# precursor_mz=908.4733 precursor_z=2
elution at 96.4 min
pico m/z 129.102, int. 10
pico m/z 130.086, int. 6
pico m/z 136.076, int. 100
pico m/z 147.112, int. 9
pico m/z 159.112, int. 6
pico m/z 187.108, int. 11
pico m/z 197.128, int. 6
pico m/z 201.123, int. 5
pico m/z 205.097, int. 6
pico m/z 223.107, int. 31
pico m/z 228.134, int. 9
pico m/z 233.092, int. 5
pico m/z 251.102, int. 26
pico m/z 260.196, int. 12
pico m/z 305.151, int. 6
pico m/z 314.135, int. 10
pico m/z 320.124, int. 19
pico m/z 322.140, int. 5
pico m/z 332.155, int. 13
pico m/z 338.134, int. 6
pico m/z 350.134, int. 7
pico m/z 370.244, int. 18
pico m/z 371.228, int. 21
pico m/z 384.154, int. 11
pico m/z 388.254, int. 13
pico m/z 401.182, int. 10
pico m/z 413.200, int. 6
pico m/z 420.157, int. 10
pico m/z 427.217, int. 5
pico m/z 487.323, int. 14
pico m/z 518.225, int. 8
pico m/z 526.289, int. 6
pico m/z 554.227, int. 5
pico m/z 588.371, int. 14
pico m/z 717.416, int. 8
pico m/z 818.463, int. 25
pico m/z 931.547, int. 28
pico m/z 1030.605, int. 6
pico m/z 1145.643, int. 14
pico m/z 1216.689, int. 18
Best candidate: VSYSYADVLTETVQLK (high)
Calculated monoisotopic mass: 1814.9302 Da; Backbone bonds with an ion: 12 of 15; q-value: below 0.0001; From protein: ABC transporter permease (BG04_2338, A0A0B6AP89); Taxon: Priestia megaterium; Precursor neutral mass: 1814.932 Da; Stretches of unproven order: V1-S2, Y3-Y5
Fragment ions: 129.102 -> y1-18; 130.086 -> y1-17; 136.076 -> imm(Y); 147.112 -> y1; 159.112 -> a2; 187.108 -> b2; 201.123 -> int. TV; 223.107 -> int. SY-28; 228.134 -> int. VQ; 233.092 -> int. SY-18; 251.102 -> int. SY; 260.196 -> y2; 320.124 -> int. SYS-18; 322.140 -> int. SYA; 338.134 -> int. SYS; 350.134 -> int. YAD; 370.244 -> y3-18; 371.228 -> y3-17; 388.254 -> y3; 487.323 -> y4; 588.371 -> y5; 717.416 -> y6; 818.463 -> y7; 931.547 -> y8; 1030.605 -> y9; 1145.643 -> y10; 1216.689 -> y11

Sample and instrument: The origin of the sample is Priestia megaterium NBRC 15308 = ATCC 14581. Digested with trypsin. The instrument in this experiment was Q Exactive.